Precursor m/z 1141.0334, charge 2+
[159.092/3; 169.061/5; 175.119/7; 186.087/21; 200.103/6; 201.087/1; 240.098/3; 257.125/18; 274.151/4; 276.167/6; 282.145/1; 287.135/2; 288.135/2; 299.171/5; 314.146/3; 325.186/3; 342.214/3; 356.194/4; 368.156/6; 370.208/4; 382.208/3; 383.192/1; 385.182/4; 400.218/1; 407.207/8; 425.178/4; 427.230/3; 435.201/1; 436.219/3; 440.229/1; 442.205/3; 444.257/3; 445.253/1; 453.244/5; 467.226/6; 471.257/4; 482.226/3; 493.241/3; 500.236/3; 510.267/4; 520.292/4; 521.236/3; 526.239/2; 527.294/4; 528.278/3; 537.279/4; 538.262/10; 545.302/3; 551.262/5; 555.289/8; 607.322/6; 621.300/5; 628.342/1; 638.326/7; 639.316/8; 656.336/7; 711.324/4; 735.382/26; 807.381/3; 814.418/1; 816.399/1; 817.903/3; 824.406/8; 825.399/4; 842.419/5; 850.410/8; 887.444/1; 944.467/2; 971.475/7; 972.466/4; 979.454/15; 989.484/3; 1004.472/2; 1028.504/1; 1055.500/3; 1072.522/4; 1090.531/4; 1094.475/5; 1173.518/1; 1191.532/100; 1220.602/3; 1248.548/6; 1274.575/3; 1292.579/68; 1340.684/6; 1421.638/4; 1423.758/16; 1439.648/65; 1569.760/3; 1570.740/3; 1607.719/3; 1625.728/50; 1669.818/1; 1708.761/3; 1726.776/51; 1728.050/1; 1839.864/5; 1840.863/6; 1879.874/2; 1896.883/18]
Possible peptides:
1) GQAQGLTWFTPDEDQSLMTR (confidence 99%)
Molecular formula: C98H149N27O34S
Mass error: +1.8 ppm
Share of listed intensity explained: 81%
Bonds covered: 18 of 19
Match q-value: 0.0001
Observed mass: 2280.052 Da
Assigned peaks:
* 175.119 = y(1)
* 276.167 = y(2)
* 407.207 = y(3)
* 520.292 = y(4)
* 607.322 = y(5)
* 735.382 = y(6)
* 850.410 = y(7)
* 979.454 = y(8)
* 1094.475 = y(9)
* 1191.532 = y(10)
* 1292.579 = y(11)
* 1439.648 = y(12)
* 1625.728 = y(13)
* 1726.776 = y(14)
* 1839.864 = y(15)
* 1896.883 = y(16)
* 186.087 = b(2)
* 257.125 = b(3)
* 385.182 = b(4)
* 442.205 = b(5)
* 555.289 = b(6)
* 656.336 = b(7)
* 842.419 = b(8)
* 989.484 = b(9)
* 1090.531 = b(10)
* 1173.518 = y(10)-H2O
* 1274.575 = y(11)-H2O
* 1421.638 = y(12)-H2O
* 711.324 = y(12)-H2O²⁺
* 1607.719 = y(13)-H2O
* 1708.761 = y(14)-H2O
* 169.061 = b(2)-NH3
* 240.098 = b(3)-NH3
* 368.156 = b(4)-NH3
* 425.178 = b(5)-NH3
* 537.279 = b(6)-H2O
* 538.262 = b(6)-NH3
* 638.326 = b(7)-H2O
* 639.316 = b(7)-NH3
* 824.406 = b(8)-H2O
* 971.475 = b(9)-H2O
* 972.466 = b(9)-NH3
* 1072.522 = b(10)-H2O
* 527.294 = a(6)
* 628.342 = a(7)
* 814.418 = a(8)
* 200.103 = int QA
* 288.135 = int TW
* 299.171 = int QGL
* 370.208 = int AQGL
* 400.218 = int QGLT
* 435.201 = int TWF
* 159.092 = Imm-W
* 1840.863 = y(15) 13C

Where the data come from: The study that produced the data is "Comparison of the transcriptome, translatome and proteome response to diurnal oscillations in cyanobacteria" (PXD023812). This one is from Synechocystis sp. PCC 6803 substr. GT-I. Conditions of this sample: strain: PCC 6803 substrain GT-I; material: cells; medium: BG-11; setting: turbidostat photobioreactor, artificial day-night light regime, 7% CO2. The protease used was trypsin. Measured on Q Exactive HF (HCD).